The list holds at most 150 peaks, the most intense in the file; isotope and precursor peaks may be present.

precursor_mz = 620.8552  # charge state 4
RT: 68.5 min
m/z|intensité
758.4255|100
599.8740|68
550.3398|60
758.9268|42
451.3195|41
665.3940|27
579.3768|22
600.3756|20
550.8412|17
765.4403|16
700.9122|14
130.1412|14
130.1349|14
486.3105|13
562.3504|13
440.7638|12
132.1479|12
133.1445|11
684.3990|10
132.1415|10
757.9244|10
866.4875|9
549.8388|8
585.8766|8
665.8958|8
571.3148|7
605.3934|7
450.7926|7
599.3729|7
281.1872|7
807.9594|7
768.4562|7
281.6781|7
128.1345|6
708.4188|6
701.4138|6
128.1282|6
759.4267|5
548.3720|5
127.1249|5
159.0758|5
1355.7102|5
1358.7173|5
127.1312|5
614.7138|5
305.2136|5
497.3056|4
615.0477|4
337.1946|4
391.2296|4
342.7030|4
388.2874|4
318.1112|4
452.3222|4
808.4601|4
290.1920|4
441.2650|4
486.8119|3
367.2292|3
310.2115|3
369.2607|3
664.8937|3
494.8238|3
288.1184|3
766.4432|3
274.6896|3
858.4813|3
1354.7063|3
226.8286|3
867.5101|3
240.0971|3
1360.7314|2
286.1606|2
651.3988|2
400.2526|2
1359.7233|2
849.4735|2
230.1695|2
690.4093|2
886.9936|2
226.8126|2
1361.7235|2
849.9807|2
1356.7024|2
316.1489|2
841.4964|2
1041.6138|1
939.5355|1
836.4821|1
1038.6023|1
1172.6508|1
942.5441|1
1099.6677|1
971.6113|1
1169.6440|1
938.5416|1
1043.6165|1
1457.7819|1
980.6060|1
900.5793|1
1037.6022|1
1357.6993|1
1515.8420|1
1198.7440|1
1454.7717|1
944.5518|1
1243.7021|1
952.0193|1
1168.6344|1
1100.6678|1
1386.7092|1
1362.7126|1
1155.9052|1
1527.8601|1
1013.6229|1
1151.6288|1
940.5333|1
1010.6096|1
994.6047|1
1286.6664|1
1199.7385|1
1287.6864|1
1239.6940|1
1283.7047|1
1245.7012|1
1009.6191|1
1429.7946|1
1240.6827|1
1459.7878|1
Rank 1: [TMTpro]-K[TMTpro]YAQVMADVTGEQK[TMTpro]
Confidence in the match: 0.99
Modifications: a TMTpro tag on the N-terminus, a TMTpro tag on K1 and a TMTpro tag on K14 | Calculated mass: 2479.3926 Da | Matched intensity: 75% | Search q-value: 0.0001 | Protein match: Citrate synthase (cit, Q6MK98) | Species: Bdellovibrio bacteriovorus
Peak assignments:
- 451.3195: y1
- 579.3768: y2
- 290.1920: y2++
- 708.4188: y3
- 765.4403: y4
- 866.4875: y5
- 1151.6288: y8
- 369.2607: b1++
- 900.5793: b2
- 450.7926: b2++
- 971.6113: b3
- 486.3105: b3++
- 1099.6677: b4
- 550.3398: b4++
- 1198.7440: b5
- 599.8740: b5++
- 665.3940: b6++
- 700.9122: b7++
- 1515.8420: b8
- 758.4255: b8++
- 807.9594: b9++
- 858.4813: b10++
- 886.9936: b11++
- 562.3504: y2-NH3
- 281.6781: y2-NH3++
- 690.4093: y3-H2O
- 159.0758: int(TG)
- 288.1184: int(TGE)
- 316.1489: int(DVT)
- 318.1112: int(MAD)
- 305.2136: tag ion
- 127.1249: reporter ion
- 127.1312: reporter ion
- 128.1282: reporter ion
- 128.1345: reporter ion
- 130.1349: reporter ion
- 130.1412: reporter ion
- 132.1415: reporter ion
- 132.1479: reporter ion
- 133.1445: reporter ion
- 452.3222: y1 isotope
- 486.8119: b3++ isotope
- 550.8412: b4++ isotope
- 600.3756: b5++ isotope
- 665.8958: b6++ isotope
- 701.4138: b7++ isotope
- 758.9268: b8++ isotope
- 759.4267: b8++ 2nd isotope
- 766.4432: y4 isotope
- 808.4601: b9++ isotope
- 1100.6678: b4 isotope
- 1199.7385: b5 isotope

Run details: The sample material stems from Bdellovibrio bacteriovorus HD100. Sample details: strain: HD100 and K-12 MG1655; material: cell pellet; genotype: wild type; medium: Ca/HEPES buffer. Digestion of the proteins employed trypsin. The peptides were measured on Orbitrap Fusion Lumos.